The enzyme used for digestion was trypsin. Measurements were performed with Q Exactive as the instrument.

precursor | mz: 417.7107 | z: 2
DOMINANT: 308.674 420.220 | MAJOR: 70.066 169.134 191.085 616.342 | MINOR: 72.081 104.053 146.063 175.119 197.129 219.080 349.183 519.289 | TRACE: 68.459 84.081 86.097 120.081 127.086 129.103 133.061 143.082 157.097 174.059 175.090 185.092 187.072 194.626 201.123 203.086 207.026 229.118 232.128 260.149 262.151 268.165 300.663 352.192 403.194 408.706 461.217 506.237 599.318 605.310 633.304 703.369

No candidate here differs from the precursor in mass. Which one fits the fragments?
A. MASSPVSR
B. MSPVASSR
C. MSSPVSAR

Select B (MSPVASSR). Matches (b and y ions) = 5 for A, 11 for B and 6 for C.

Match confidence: 99%
Fragment ions:
70.066  imm(P)
72.081  imm(V)
104.053  imm(M)
157.097  int. SP-28
169.134  int. PV-28
175.119  y1
185.092  int. SP
191.085  a2
197.129  int. PV
219.080  b2
260.149  y5^2
262.151  y2
268.165  int. PVA
308.674  y6^2
349.183  y3
352.192  y7^2
403.194  y4-17
408.706  parent-18^2
420.220  y4
519.289  y5
599.318  y6-17
616.342  y6
703.369  y7